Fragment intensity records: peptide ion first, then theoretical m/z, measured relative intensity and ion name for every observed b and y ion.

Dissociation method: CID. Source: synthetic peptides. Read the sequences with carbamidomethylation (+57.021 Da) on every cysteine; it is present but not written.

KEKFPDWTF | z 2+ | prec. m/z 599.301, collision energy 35
258.145	5	b2
267.134	11	y2
267.158	11	b4 2+
373.198	3	b6 2+
386.240	8	b3
453.213	11	y3
466.237	4	b7 2+
470.732	6	y7 2+
516.761	100	b8 2+
533.308	22	b4
535.253	5	y8 2+
568.240	21	y4
630.361	1	b5
665.293	18	y5
745.388	16	b6
812.361	8	y6
931.467	14	b7
940.456	9	y7
1032.515	29	b8
1069.499	17	y8

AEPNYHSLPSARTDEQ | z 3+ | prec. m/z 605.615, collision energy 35
201.087	25	b2
276.119	2	y2
298.140	1	b3
356.656	3	b6 2+
360.170	1	y6 2+
391.146	1	y3
400.172	2	b7 2+
403.686	1	y7 2+
412.183	2	b4
452.212	100	y8 2+
456.714	48	b8 2+
492.194	5	y4
505.241	13	b9 2+
508.754	3	y9 2+
552.270	5	y10 2+
575.246	11	b5
584.275	21	b11 2+
620.799	8	y11 2+
648.295	3	y5
662.326	5	b12 2+
702.331	10	y12 2+
712.305	12	b6
719.332	4	y6
759.353	4	y13 2+
770.363	12	b14 2+
799.337	56	b7
806.364	5	y7
834.884	54	b15 2+
872.400	2	y15 2+
903.417	26	y8
912.421	20	b8
1009.474	1	b9
1016.501	1	y9
1103.533	1	y10
1240.592	1	y11

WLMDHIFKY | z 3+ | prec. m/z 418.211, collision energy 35
155.592	1	y2 2+
182.081	6	y1
229.126	1	y3 2+
285.668	5	y4 2+
300.171	9	b2
310.176	2	y2
342.152	3	b5 2+
354.197	10	y5 2+
398.694	1	b6 2+
411.711	1	y6 2+
431.211	1	b3
457.245	17	y3
472.228	1	b7 2+
477.231	100	y7 2+
533.773	76	y8 2+
546.238	2	b4
570.329	9	y4
683.297	2	b5
707.388	1	y5
796.381	1	b6
822.414	6	y6
943.449	1	b7
953.455	1	y7

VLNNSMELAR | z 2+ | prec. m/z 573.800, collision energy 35
175.119	4	y1
213.160	19	b2
246.156	9	y2
310.165	1	y5 2+
327.203	7	b3
359.240	14	y3
410.703	1	y7 2+
441.246	8	b4
467.724	23	y8 2+
488.283	21	y4
524.266	18	y9 2+
528.278	10	b5
619.323	28	y5
659.318	4	b6
706.355	26	y6
788.361	4	b7
820.398	24	y7
901.445	4	b8
934.441	100	y8
972.482	6	b9
1047.525	3	y9

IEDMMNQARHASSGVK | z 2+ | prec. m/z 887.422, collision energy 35
303.203	4	y3
358.161	6	b3
390.235	5	y4
421.236	1	y8 2+
477.267	13	y5
489.201	2	b4
545.244	1	b9 2+
548.304	10	y6
577.805	4	y11 2+
613.774	5	b10 2+
620.242	3	b5
643.325	5	y12 2+
649.292	17	b11 2+
685.363	15	y7
692.808	10	b12 2+
708.845	100	y13 2+
734.285	3	b6
736.324	6	b13 2+
764.835	52	b14 2+
766.359	54	y14 2+
814.369	55	b15 2+
830.880	8	y15 2+
841.464	13	y8
862.343	3	b7
912.501	14	y9
933.380	2	b8
1040.560	8	y10
1089.482	20	b9
1154.603	14	y11
1226.541	15	b10
1285.643	5	y12
1297.578	24	b11
1384.610	7	b12
1416.683	1	y13
1471.642	3	b13
1528.663	3	b14
1531.710	1	y14
1627.732	3	b15
1660.753	1	y15

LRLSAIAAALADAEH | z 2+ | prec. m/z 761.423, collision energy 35
270.192	2	b2
285.119	4	y2
356.156	14	y3
363.237	1	b7 2+
383.277	1	b3
398.756	3	b8 2+
434.274	4	b9 2+
434.712	4	y9 2+
470.309	3	b4
471.183	13	y4
490.816	3	b10 2+
491.254	3	y10 2+
526.335	3	b11 2+
526.772	3	y11 2+
541.346	5	b5
542.221	21	y5
570.288	1	y12 2+
583.848	6	b12 2+
619.367	1	b13 2+
654.430	17	b6
655.305	24	y6
683.888	2	b14 2+
704.881	2	y14 2+
725.467	16	b7
726.342	20	y7
796.504	21	b8
797.379	16	y8
867.541	35	b9
868.416	28	y9
980.625	34	b10
981.500	20	y10
1051.662	25	b11
1052.537	13	y11
1139.569	3	y12
1166.689	50	b12
1237.726	28	b13
1252.653	5	y13
1366.769	100	b14

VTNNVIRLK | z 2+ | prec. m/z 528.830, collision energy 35
201.123	12	b2
260.197	12	y2
265.195	1	y4 2+
315.166	3	b3
371.750	3	y6 2+
399.235	14	b7 2+
416.298	44	y3
428.772	100	y7 2+
429.209	100	b4
455.777	4	b8 2+
479.296	100	y8 2+
628.450	31	y5
641.362	7	b6
742.493	27	y6
797.463	24	b7
856.536	41	y7
910.547	27	b8
957.584	6	y8

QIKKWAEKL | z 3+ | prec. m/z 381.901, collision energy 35
132.102	8	y1
195.123	1	y3 2+
242.150	3	b2
249.674	1	b4 2+
260.197	3	y2
323.682	17	y5 2+
342.713	2	b5 2+
370.245	100	b3
378.232	1	b6 2+
387.729	5	y6 2+
389.239	3	y3
442.753	3	b7 2+
451.777	11	y7 2+
460.277	9	y4
498.340	71	b4
506.801	75	b8 2+
508.319	13	y8 2+
646.356	7	y5
755.456	1	b6
774.451	1	y6
884.499	1	b7

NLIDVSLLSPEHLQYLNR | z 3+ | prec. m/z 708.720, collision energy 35
201.627	1	y3 2+
228.134	4	b2
283.158	1	y4 2+
289.162	1	y2
341.218	10	b3
347.188	1	y5 2+
402.246	1	y3
403.730	1	y6 2+
456.245	3	b4
472.259	1	y7 2+
536.780	1	y8 2+
555.314	6	b5
565.309	2	y4
585.307	30	y9 2+
628.823	51	y10 2+
642.346	3	b6
659.854	1	b12 2+
685.365	36	y11 2+
693.368	3	y5
716.396	1	b13 2+
741.907	10	y12 2+
755.430	4	b7
780.425	2	b14 2+
785.423	32	y13 2+
806.452	1	y6
834.957	12	y14 2+
868.514	11	b8
892.471	70	y15 2+
918.499	1	b16 2+
943.511	1	y7
949.013	100	y16 2+
955.546	9	b9
975.520	1	b17 2+
1005.555	1	y17 2+
1052.599	1	b10
1072.553	1	y8
1169.606	1	y9
1256.638	1	y10
1318.700	1	b12
1369.722	1	y11
1431.784	1	b13

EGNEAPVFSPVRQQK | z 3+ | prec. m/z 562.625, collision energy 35
187.071	1	b2
202.119	1	y3 2+
275.171	1	y2
280.169	1	y4 2+
301.114	1	b3
329.703	1	y5 2+
378.230	1	y6 2+
403.230	1	y3
421.746	4	y7 2+
430.157	1	b4
495.280	8	y8 2+
544.814	9	y9 2+
593.341	100	y10 2+
598.247	1	b6
628.859	23	y11 2+
658.399	1	y5
693.380	6	y12 2+
697.315	1	b7
706.352	1	b13 2+
750.402	2	y13 2+
755.452	1	y6
770.381	2	b14 2+
778.913	1	y14 2+
842.484	1	y7
844.384	1	b8
931.416	1	b9
989.553	1	y8
1028.468	1	b10
1256.711	1	y11
1385.754	1	y12

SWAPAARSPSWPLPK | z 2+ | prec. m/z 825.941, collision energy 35
244.166	24	y2
274.119	7	b2
345.156	4	b3
357.250	3	y3
370.696	1	b7 2+
412.737	1	y7 2+
414.212	2	b8 2+
442.208	2	b4
454.302	39	y4
456.253	3	y8 2+
506.254	1	b10 2+
513.246	2	b5
534.303	1	y9 2+
584.283	3	b6
599.294	5	b11 2+
605.341	2	y11 2+
640.382	10	y5
647.820	9	b12 2+
653.867	79	y12 2+
689.385	54	y13 2+
727.414	3	y6
740.384	15	b7
752.888	7	b14 2+
782.425	13	y14 2+
911.499	8	y8
924.469	5	b9
1011.501	10	b10
1067.600	5	y9
1138.637	6	y10
1197.580	73	b11
1209.674	4	y11
1294.633	3	b12
1306.727	23	y12
1377.764	8	y13
1407.717	100	b13
1504.770	26	b14

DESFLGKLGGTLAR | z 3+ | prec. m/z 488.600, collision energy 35
175.119	1	y1
180.124	1	y3 2+
230.648	1	y4 2+
245.077	38	b2
246.156	9	y2
259.158	2	y5 2+
287.669	2	y6 2+
332.109	13	b3
344.211	2	y7 2+
359.240	8	y3
389.193	3	b7 2+
408.259	8	y8 2+
436.769	84	y9 2+
445.735	11	b8 2+
460.288	6	y4
474.245	12	b9 2+
479.177	8	b4
493.311	16	y10 2+
502.756	1	b10 2+
517.309	10	y5
553.280	8	b11 2+
566.846	27	y11 2+
574.331	26	y6
592.261	21	b5
609.822	4	b12 2+
610.362	100	y12 2+
645.340	1	b13 2+
649.283	2	b6
674.883	1	y13 2+
687.415	7	y7
777.378	5	b7
815.510	1	y8
872.531	1	y9
890.462	4	b8
947.483	2	b9
1004.505	1	b10
1105.552	1	b11

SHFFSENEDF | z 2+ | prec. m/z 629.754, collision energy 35
225.098	3	b2
281.113	31	y2
368.158	1	b6 2+
372.167	7	b3
410.156	6	y3
425.180	1	b7 2+
489.701	12	b8 2+
519.235	26	b4
524.199	16	y4
547.215	100	b9 2+
586.238	1	y9 2+
606.267	21	b5
653.241	4	y5
735.310	25	b6
740.273	15	y6
849.353	20	b7
887.342	2	y7
978.395	61	b8
1034.410	3	y8
1093.422	63	b9

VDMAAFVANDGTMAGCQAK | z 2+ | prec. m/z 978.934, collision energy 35
346.143	4	b3
346.208	4	y3
417.180	2	b4
462.207	1	y9 2+
488.217	11	b5
506.239	2	y4
563.261	6	y5
576.742	1	y11 2+
612.261	1	y12 2+
634.298	6	y6
635.286	75	b6
661.795	2	y13 2+
734.354	37	b7
735.329	13	y14 2+
765.338	3	y7
770.848	2	y15 2+
805.391	26	b8
806.366	12	y16 2+
866.386	3	y8
871.887	5	y17 2+
919.434	12	b9
923.407	6	y9
929.400	2	y18 2+
1034.461	8	b10
1038.434	27	y10
1091.483	3	b11
1152.477	58	y11
1192.530	6	b12
1223.514	100	y12
1322.583	59	y13
1323.571	33	b13
1394.608	16	b14
1451.629	6	b15
1469.651	26	y14
1540.688	8	y15
1611.660	7	b16
1611.725	7	y16
1739.719	4	b17
1742.766	1	y17
1810.756	7	b18